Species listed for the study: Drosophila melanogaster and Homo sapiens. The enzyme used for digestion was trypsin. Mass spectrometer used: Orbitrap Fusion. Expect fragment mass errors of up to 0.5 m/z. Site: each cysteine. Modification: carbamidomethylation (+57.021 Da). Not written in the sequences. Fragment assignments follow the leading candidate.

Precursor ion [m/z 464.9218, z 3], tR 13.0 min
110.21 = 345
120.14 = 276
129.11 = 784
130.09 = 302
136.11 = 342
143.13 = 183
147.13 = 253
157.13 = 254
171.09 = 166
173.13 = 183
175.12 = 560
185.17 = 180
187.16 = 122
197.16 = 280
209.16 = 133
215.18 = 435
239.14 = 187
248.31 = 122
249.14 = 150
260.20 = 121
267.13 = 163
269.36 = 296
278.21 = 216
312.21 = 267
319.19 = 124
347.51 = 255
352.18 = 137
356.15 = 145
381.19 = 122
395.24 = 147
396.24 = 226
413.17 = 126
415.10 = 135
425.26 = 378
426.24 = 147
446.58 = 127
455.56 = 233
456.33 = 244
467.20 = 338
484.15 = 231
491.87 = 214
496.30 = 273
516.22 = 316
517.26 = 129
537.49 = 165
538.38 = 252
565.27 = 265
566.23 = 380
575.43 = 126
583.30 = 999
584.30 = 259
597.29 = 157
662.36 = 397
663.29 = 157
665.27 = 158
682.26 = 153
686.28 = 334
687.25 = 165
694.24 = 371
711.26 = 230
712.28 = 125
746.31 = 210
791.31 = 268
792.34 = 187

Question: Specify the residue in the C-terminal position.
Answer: Arginine (R).

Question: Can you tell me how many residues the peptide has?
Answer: Its length is 12 residues.

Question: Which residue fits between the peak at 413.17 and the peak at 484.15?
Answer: The interval measures 70.98 and matches alanine (A), residue mass 71.04.

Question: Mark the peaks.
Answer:
  175.12 y1 +R
  312.21 y2 +H
  425.26 y3 +I
  496.30 y4 +A
  356.15 y6++ +QS
  455.56 y8++ +VV
  413.17 b3 +QFH
  484.15 b4 +A
  467.20 b4-NH3
  565.27 b5-H2O or y5-H2O
  583.30 y5 or b5
  110.21 immonium H
  120.14 immonium F
  426.24 y3 M+1

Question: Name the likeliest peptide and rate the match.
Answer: QFHAVVQSAIHR 0.99

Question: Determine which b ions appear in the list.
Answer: b3 and b4.

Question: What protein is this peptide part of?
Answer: RNA helicase (fs(1)Yb, A0A075BHV8, Drosophila melanogaster), residues 987 to 998; number of other genes with the same peptide: 1.